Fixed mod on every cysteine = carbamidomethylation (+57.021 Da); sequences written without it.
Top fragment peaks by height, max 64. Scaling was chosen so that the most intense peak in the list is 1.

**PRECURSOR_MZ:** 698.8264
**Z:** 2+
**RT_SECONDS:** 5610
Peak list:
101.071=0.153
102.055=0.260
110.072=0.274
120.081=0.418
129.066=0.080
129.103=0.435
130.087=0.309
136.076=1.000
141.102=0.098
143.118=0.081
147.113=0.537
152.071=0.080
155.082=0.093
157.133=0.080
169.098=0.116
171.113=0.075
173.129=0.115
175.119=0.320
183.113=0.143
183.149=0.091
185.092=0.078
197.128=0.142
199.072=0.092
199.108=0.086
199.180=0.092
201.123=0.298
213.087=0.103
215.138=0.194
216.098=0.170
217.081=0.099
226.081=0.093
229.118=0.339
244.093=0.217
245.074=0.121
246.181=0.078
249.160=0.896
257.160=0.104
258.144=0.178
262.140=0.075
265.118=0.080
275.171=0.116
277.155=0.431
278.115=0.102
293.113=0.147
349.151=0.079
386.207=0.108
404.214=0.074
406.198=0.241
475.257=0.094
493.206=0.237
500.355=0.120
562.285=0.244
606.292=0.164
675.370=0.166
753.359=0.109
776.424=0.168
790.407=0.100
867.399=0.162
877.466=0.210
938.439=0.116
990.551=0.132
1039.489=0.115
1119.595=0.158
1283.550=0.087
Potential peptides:
#1 LDETANFLCADK (prob. 0.99)
Modified residues: only the fixed ones; Molecular formula: C59H93N15O22S; Theoretical neutral mass: 1395.6340 Da; Share of listed intensity explained: 31%; Bonds covered: 10 of 11; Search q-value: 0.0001; Protein match: Probable ATP-citrate synthase (acly-1, P53585); Protein positions: 222-233; Neutral mass: 1395.638 Da
Identified fragments: 147.11 (y(1)); 262.14 (y(2)); 493.21 (y(4)); 606.29 (y(5)); 753.36 (y(6)); 867.40 (y(7)); 938.44 (y(8)); 1039.49 (y(9)); 1283.55 (y(11)); 229.12 (b(2)); 129.10 (y(1)-H2O); 130.09 (y(1)-NH3); 201.12 (a(2)); 102.06 (imm E); 120.08 (imm F)

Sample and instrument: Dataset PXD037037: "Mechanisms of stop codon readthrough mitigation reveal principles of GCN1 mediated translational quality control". Organisms in this study: Caenorhabditis elegans and Homo sapiens. The protein sample was treated with trypsin for digestion. Data were collected with HCD fragmentation on Q Exactive HF.